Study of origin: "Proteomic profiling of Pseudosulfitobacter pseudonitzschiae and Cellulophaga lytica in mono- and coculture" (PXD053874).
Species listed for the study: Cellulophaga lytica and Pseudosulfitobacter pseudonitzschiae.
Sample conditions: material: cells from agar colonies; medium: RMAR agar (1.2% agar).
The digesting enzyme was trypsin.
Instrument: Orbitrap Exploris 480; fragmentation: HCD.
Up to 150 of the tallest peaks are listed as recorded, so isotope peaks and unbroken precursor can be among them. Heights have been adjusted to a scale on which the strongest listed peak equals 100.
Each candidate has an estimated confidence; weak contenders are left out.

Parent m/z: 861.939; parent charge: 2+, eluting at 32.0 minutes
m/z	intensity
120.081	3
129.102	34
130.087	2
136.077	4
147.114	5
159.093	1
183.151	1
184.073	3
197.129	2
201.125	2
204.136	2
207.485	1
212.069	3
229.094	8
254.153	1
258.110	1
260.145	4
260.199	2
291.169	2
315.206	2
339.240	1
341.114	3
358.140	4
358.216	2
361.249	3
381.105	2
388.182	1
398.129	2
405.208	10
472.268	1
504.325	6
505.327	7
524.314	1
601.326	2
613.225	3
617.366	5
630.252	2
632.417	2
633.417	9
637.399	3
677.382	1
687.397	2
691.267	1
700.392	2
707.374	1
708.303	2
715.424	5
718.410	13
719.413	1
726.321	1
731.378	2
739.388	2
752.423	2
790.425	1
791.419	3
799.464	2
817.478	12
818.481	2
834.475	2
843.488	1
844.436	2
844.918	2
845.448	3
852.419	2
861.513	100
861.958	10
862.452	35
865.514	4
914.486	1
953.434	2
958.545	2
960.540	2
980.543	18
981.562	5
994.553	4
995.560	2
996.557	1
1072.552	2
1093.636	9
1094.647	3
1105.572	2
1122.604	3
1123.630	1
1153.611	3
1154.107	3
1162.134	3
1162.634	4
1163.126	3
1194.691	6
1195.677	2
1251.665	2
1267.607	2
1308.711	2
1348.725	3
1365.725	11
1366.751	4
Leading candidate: NNEGNTLYVTLVNSGK, probability 0.99
Matched intensity: 38% | Bonds covered: 13 of 15 | Protein match: Alpha-2-macroglobulin domain protein (Celly_1124, F0RFK4) | Position in protein: 1674-1689 | Species: Cellulophaga lytica
Marked peaks: 129.102 -> y1-H2O; 980.543 -> y9; 718.410 -> y7; 817.478 -> y8; 1365.725 -> y13; 405.208 -> y4; 1093.636 -> y10; 229.094 -> b2; 1194.691 -> y11; 617.366 -> y6; 147.114 -> y1; 358.140 -> b3; 136.077 -> imm. Y; 212.069 -> b2-NH3; 341.114 -> b3-NH3; 613.225 -> b6-NH3; 1094.647 -> y10 M+1; 1348.725 -> y13-NH3; 130.087 -> y1-NH3; 1308.711 -> y12; 201.125 -> internal-VT; 204.136 -> y2; 291.169 -> y3; 398.129 -> b4-NH3; 700.392 -> y7-H2O; 739.388 -> y14-NH3++; 799.464 -> y8-H2O; 630.252 -> b6; 818.481 -> y8 M+1; 726.321 -> b7-NH3; 719.413 -> y7 M+1; 388.182 -> y4-NH3